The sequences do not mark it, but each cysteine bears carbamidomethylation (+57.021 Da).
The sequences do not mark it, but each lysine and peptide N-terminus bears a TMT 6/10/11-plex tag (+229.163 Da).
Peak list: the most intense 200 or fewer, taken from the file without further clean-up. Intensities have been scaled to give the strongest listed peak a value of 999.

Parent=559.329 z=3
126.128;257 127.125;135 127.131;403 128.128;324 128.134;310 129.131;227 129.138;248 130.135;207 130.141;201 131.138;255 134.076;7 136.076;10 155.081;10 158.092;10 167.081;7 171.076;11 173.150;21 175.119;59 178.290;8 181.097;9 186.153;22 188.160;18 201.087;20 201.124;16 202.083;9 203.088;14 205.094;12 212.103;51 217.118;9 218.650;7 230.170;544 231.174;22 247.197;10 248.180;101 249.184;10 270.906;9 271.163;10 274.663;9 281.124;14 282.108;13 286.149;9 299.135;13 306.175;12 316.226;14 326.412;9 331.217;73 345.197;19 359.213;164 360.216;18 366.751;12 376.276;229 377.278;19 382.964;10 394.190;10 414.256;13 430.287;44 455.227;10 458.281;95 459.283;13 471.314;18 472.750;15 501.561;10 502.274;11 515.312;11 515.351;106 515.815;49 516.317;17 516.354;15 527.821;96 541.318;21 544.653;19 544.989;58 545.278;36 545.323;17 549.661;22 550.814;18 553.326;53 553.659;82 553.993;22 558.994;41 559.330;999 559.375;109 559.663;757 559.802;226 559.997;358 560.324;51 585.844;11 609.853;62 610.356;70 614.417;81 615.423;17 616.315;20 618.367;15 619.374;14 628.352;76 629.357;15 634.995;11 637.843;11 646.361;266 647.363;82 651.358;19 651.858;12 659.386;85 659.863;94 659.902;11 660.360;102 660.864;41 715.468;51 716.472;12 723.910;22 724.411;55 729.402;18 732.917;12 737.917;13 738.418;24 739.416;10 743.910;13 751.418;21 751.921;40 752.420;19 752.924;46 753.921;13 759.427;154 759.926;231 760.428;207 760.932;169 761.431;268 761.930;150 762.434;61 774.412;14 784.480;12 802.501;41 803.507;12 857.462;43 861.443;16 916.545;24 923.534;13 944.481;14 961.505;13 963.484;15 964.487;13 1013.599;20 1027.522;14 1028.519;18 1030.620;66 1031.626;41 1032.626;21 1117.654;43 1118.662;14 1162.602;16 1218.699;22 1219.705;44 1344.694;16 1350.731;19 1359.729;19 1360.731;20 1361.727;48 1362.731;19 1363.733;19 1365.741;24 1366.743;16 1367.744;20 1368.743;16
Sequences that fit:
1) EVTSPNSTVRK - 0.99
Molecular formula: C66[13C]8H128N18[15N]2O23
Matched intensity: 68%
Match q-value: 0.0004
Protein match: Transformation/transcription domain-associated protein (TRRAP, Q9Y4A5)
Residues: 1248-1258
Residues the ladder does not order: P5-N6, V9-R10
Assigned peaks: y(1) (376.276), y(3)^2 (316.226), y(4)^2 (366.751), y(7) (1030.620), y(7)^2 (515.815), y(8) (1117.654), y(9) (1218.699), y(9)^2 (609.853), y(10)^2 (659.386), b(1) (359.213), b(2) (458.281), b(4) (646.361), b(6) (857.462), b(7) (944.481), y(2)-NH3 (515.351), y(3)-NH3 (614.417), y(4)-NH3 (715.468), y(5)-NH3 (802.501), y(6)-NH3 (916.545), y(7)-NH3 (1013.599), y(8)-NH3^2 (550.814), b(3)-H2O (541.318), b(4)-H2O (628.352), b(8)-H2O (1027.522), b(8)-NH3 (1028.519), a(1) (331.217), a(2) (430.287), a(4) (618.367), p-H2O^3 (553.326), p-NH3^3 (553.659), p^3 (559.330), int(SPN-H2O) (281.124), int(SPN) (299.135), whole tag (230.170), reporter (126.128), reporter (127.125), reporter (127.131), reporter (128.128), reporter (128.134), reporter (129.131), reporter (129.138), reporter (130.135), reporter (130.141), reporter (131.138), whole tag+i (231.174), b(1)+i (360.216), y(1)+i (377.278), b(2)+i (459.283), y(7)^2+i (516.317), y(2)-NH3+i (516.354), p-NH3^3+i (553.993), p^3+i (559.663), p^3+2i (559.997), y(9)^2+i (610.356), y(3)-NH3+i (615.423), b(4)-H2O+i (629.357), b(4)+i (647.363), y(4)-NH3+i (716.472), y(5)-NH3+i (803.507), y(7)+i (1031.626), y(7)+2i (1032.626), y(8)+i (1118.662)

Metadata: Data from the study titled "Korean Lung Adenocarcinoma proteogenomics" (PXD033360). Species: Homo sapiens. Sample conditions: material: lung tissue; clinical group: never-smoker lung adenocarcinoma without EGFR or ALK alteration; extract: tryptic peptides, high-pH reversed-phase fraction, global proteome; fraction: 16. Proteins were subjected to digestion with trypsin. Precursors were fragmented using HCD; instrument: Q Exactive.